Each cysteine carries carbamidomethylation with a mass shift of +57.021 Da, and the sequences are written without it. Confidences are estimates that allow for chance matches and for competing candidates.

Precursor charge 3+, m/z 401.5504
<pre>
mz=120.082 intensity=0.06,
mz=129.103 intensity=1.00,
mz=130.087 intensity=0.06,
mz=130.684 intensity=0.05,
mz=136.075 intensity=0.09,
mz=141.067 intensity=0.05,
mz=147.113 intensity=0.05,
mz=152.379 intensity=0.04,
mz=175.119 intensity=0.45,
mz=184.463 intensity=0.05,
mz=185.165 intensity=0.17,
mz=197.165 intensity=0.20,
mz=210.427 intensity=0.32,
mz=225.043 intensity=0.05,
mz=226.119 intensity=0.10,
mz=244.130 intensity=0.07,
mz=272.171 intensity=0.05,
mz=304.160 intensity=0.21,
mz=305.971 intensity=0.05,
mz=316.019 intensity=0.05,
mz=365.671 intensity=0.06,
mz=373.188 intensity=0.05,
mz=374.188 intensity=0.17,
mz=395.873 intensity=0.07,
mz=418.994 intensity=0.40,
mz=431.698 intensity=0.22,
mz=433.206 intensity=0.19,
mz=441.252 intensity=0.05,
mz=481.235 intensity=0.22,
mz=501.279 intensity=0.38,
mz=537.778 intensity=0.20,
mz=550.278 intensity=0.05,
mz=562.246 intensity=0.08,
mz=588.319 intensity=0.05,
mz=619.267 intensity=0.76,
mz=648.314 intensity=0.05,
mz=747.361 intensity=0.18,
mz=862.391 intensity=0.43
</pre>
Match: KIVDKGEEER
Est. probability: 0.99
Formula: C50H87N15O19
Calculated mass: 1201.6303 Da
Matched intensity: 49%
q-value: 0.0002
Source protein: 4-hydroxybutyrate dehydrogenase (4-hydroxybutanoate:NAD+ oxidoreductase) (4hbD, Q185L3)
Residues: 217-226
Protein's organism: Clostridioides difficile
Order taken from the database: none
Assigned peaks:
  175.119 y1
  304.160 y2
  433.206 y3
  562.246 y4
  619.267 y5
  747.361 y6
  374.188 y6²⁺
  862.391 y7
  431.698 y7²⁺
  481.235 y8²⁺
  537.778 y9²⁺
  365.671 y6-NH3²⁺
  395.873 prec-NH3³⁺
  244.130 int DK

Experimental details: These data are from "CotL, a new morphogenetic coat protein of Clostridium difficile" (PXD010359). The analysed material came from Clostridioides difficile 630. Recorded for this sample: strain: 630; material: spores; extract: total spore proteins, urea 8 M. Digestion protease: trypsin. For these measurements the instrument was Q Exactive HF and fragmentation was done by HCD.